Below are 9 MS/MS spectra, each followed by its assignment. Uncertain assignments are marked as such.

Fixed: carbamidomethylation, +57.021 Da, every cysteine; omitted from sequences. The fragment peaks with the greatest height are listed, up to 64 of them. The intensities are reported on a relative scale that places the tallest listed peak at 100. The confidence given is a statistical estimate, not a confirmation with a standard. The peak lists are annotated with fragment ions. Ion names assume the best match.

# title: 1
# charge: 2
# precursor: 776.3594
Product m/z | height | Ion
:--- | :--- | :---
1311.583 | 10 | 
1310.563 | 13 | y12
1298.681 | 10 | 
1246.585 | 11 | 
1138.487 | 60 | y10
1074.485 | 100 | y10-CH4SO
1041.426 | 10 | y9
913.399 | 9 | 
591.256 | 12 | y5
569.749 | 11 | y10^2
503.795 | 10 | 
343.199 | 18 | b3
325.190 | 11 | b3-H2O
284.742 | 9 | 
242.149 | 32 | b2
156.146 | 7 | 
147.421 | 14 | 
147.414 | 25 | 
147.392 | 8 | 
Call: LQTAPEGTYPN(deam)GM(ox)R
P(correct): 80%
Not ruled out: n/a

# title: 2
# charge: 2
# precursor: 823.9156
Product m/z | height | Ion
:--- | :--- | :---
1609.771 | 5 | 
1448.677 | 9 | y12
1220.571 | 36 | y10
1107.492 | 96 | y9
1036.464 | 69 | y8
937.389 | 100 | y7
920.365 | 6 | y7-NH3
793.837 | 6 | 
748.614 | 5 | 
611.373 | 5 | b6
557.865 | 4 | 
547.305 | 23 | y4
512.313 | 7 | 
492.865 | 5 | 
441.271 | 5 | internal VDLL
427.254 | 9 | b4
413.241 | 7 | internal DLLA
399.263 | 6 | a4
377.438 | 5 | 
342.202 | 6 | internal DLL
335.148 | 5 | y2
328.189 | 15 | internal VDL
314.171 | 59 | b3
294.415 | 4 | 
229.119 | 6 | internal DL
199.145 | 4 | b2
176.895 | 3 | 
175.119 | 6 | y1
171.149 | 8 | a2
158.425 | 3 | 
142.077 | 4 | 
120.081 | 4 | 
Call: VVDLLAVN(deam)CDIVCR
P(correct): 90%
Not ruled out: n/a
Bonds covered: 9 of 13; Stretches of unproven order: N8-D10, I11-V12

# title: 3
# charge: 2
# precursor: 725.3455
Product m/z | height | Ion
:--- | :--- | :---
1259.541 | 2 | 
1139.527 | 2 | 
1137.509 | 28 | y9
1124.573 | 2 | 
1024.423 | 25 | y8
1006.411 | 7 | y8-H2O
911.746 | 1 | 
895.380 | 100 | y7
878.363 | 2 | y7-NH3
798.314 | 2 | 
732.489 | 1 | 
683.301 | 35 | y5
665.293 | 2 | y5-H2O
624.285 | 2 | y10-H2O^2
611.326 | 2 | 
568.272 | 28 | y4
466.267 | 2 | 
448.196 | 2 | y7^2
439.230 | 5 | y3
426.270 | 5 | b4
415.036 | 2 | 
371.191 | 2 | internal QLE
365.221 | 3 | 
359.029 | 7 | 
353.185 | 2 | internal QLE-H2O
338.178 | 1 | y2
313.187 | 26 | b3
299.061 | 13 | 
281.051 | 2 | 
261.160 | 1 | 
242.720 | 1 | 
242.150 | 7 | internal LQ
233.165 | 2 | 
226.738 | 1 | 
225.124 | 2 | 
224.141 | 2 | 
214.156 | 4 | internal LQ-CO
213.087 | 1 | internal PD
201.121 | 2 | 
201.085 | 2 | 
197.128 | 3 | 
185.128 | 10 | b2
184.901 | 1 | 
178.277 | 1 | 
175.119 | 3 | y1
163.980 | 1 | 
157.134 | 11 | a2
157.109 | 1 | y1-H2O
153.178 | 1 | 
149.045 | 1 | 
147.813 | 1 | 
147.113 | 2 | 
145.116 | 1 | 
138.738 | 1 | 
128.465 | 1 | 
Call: ALQLEPDN(deam)ETYR
P(correct): 99%
Not ruled out: n/a
Bonds covered: 9 of 11; Stretches of unproven order: A1-L2, P6-D7

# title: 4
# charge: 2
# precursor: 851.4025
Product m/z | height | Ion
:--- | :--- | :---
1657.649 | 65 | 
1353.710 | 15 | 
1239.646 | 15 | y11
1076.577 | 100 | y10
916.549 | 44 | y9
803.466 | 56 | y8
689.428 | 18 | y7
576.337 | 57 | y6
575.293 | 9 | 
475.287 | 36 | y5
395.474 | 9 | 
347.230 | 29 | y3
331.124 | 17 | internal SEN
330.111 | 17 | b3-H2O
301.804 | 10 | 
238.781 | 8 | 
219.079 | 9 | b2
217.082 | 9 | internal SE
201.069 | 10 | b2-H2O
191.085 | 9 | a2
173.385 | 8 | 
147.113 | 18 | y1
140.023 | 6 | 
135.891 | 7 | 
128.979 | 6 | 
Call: MSENYCLNITGASLK as its M+1 isotope
P(correct): 99%
Not ruled out: n/a
Bonds covered: 10 of 14; Stretches of unproven order: M1-S2, E3-N4, G11-A12, S13-L14

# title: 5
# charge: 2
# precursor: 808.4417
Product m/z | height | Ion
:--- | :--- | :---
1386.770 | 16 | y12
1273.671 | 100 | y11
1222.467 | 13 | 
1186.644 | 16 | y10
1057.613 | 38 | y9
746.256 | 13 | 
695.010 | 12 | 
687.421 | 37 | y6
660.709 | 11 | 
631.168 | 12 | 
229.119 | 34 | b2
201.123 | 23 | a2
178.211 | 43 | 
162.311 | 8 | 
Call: VEISEEQLVQATLR as its M+1 isotope
P(correct): 90%
Not ruled out: n/a
Bonds covered: 5 of 13; Stretches of unproven order: V1-E2, E6-L8, V9-R14

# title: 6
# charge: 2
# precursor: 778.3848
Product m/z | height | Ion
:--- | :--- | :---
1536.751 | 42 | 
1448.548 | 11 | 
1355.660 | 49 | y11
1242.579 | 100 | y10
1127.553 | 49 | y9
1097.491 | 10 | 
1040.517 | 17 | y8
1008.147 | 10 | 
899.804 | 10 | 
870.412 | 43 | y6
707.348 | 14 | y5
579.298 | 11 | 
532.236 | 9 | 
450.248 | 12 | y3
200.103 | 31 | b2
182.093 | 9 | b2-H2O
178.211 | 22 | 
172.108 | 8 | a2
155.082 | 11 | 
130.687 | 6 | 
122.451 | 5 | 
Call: QAIDSGLYQEQFR as its M+1 isotope
P(correct): 99%
Not ruled out: n/a
Bonds covered: 7 of 12; Stretches of unproven order: Q1-A2, G6-L7, Q9-E10, Q11-R13

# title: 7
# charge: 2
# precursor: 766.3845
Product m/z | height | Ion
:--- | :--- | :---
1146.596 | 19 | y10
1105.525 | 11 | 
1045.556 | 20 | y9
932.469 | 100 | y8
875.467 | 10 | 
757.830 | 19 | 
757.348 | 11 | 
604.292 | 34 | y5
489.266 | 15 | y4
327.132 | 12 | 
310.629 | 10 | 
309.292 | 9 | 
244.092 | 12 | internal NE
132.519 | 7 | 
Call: AANETISQLN(deam)DVQK
P(correct): 90%
Not ruled out: n/a
Bonds covered: 5 of 13; Stretches of unproven order: A1-E4, S7-L9, D11-K14

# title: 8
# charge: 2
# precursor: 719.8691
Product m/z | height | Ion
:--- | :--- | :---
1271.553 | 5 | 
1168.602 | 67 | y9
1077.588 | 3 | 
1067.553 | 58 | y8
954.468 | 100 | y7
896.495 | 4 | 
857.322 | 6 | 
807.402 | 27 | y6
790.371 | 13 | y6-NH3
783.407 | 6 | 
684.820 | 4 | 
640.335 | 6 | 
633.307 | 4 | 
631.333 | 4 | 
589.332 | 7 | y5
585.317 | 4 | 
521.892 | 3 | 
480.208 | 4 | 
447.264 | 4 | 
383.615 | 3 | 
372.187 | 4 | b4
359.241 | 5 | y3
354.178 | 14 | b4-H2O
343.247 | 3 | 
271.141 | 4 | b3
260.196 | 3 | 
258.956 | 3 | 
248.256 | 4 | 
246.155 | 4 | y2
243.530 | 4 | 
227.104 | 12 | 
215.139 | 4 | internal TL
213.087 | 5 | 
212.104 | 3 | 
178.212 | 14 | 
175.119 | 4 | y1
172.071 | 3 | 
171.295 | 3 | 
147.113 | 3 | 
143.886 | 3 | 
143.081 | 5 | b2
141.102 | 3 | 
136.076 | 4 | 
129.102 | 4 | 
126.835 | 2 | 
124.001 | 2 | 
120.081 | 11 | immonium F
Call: AAQTLFW(diox)TELAR
P(correct): 90%
Not ruled out: n/a
Bonds covered: 9 of 11; Stretches of unproven order: T8-E9

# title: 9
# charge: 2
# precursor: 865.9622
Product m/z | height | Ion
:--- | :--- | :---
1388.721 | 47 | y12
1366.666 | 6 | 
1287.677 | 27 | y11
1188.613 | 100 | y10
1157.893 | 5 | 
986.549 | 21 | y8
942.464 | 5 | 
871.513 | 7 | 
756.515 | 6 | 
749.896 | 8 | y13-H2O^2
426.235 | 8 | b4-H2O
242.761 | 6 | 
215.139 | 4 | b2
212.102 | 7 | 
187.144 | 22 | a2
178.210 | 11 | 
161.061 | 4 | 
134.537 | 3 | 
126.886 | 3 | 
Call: TLQTVSDDDLLELIR
P(correct): 90%
Not ruled out: n/a
Bonds covered: 5 of 14; Stretches of unproven order: T1-L2, S6-D7, D8-R15

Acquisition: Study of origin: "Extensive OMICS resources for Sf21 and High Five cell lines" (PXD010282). Organisms in this study: Spodoptera frugiperda and Trichoplusia ni. For digestion, trypsin was used. Multiply charged fragments may be listed at their singly charged m/z, since the data were charge-deconvoluted.